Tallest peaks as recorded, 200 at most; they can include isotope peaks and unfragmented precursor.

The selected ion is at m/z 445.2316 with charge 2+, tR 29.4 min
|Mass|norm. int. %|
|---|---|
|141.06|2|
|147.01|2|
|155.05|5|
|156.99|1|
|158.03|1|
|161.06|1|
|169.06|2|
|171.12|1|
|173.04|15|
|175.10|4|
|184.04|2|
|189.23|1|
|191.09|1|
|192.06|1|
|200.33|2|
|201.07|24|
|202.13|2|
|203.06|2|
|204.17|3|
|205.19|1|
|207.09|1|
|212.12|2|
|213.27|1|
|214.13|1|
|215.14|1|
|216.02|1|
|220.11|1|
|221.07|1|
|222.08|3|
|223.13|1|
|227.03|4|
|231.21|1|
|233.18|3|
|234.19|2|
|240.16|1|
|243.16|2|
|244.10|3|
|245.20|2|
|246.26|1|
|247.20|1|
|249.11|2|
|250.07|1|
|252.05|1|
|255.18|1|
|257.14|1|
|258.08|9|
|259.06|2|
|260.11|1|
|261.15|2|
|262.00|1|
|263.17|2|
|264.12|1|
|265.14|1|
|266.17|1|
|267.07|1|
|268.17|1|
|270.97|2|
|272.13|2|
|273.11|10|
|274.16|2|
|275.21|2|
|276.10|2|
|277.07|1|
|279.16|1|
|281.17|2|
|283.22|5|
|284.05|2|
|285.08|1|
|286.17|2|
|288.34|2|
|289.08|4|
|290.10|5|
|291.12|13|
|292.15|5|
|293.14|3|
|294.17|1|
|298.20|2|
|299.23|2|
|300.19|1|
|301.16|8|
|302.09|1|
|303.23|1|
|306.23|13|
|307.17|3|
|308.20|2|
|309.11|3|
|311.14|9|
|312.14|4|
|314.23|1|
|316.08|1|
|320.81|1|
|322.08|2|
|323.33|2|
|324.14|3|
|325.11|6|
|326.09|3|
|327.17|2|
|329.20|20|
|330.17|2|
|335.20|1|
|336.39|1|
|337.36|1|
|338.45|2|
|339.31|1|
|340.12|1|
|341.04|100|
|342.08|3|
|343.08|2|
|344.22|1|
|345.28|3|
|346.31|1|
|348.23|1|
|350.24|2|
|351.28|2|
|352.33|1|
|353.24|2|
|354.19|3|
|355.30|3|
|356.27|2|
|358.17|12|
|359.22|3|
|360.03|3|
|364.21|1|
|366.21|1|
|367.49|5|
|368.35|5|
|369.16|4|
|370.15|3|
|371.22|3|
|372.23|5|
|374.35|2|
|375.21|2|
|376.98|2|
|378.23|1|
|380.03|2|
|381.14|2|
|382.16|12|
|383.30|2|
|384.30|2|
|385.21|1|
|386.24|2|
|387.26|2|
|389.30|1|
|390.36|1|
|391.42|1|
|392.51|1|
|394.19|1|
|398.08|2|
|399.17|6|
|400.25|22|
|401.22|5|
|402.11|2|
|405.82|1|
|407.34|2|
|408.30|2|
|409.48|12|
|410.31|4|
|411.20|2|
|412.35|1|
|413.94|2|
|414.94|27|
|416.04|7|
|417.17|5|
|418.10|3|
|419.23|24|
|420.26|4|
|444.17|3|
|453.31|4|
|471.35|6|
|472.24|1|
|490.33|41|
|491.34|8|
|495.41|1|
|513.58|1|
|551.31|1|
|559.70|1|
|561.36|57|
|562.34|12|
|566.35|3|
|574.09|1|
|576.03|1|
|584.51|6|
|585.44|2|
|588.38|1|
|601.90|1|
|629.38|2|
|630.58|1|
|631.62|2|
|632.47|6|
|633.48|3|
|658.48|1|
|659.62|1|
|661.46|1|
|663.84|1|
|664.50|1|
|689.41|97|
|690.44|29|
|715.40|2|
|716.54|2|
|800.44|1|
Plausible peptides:
* AEGAAALMR | almost certain
Modifications: none
Monoisotopic mass: 888.4487 Da
Precursor error: -0.1 ppm
Cleavages seen: 7 of 8
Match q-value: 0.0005
Species: Trypanosoma cruzi
Precursor neutral mass: 888.449 Da
Fragment matches:
173.04 a2
175.10 y1
201.07 b2
258.08 b3
306.23 y2
311.14 b4-H2O
329.20 b4
382.16 b5-H2O
383.30 b5-H2O isotope
400.25 b5
419.23 y3
420.26 y3 isotope
453.31 b6-H2O
471.35 b6
472.24 b6 isotope
490.33 y4
491.34 y4 isotope
561.36 y5
562.34 y5 isotope
566.35 b7-H2O
632.47 y6
633.48 y6 isotope
689.41 y7
690.44 y7 isotope

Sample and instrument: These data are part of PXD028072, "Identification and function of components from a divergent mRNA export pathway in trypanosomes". Source organism: Trypanosoma cruzi Dm28c. Conditions of this sample: strain: Dm28c; treatment: pull-down bait TceIF4AIII. Digestion protease: trypsin. What were the spectra measured on? LTQ Orbitrap XL ETD. Expect fragment mass errors of up to 0.5 m/z.